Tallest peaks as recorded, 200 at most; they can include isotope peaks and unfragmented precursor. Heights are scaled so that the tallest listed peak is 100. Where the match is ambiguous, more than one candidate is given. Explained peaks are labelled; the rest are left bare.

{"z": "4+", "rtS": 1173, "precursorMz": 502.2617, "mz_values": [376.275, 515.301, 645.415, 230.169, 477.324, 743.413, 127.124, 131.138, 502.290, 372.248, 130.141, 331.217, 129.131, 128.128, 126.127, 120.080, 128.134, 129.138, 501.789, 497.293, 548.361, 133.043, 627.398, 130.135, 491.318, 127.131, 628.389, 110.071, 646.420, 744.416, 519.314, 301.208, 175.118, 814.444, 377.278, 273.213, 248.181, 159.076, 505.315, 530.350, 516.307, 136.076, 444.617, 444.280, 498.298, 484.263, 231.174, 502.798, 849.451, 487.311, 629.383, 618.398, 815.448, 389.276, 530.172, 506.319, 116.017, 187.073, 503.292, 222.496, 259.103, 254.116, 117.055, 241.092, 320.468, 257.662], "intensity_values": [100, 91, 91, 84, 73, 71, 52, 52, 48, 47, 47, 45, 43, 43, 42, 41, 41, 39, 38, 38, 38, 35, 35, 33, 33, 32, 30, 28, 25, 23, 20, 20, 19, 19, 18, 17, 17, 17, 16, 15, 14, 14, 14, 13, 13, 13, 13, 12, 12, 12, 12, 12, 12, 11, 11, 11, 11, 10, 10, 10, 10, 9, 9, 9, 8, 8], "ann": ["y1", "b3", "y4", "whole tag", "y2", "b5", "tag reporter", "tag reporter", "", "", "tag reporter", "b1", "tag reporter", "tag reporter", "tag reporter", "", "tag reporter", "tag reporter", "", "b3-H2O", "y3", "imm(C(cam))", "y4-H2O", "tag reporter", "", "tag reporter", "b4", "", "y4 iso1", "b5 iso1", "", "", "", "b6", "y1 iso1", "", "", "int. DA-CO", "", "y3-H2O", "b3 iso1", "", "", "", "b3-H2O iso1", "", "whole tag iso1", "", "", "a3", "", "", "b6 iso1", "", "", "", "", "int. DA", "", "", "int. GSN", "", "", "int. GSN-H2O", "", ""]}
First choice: (+229.16)-TPSLDAEGSNC(+57.02)PATK(+229.16) - almost certain
Cleavages seen: 9 of 14; Protein match: Agrin (AGRN, O00468); Organism: Homo sapiens; Measured neutral mass: 2005.018 Da; Order not shown by the fragments: P2-S3, E7-C11

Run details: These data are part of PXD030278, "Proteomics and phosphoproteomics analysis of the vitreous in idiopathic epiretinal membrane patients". organism=Homo sapiens. Sample conditions: material: vitreous humor. Digest: trypsin. Run on Orbitrap Exploris 480, fragmented with HCD.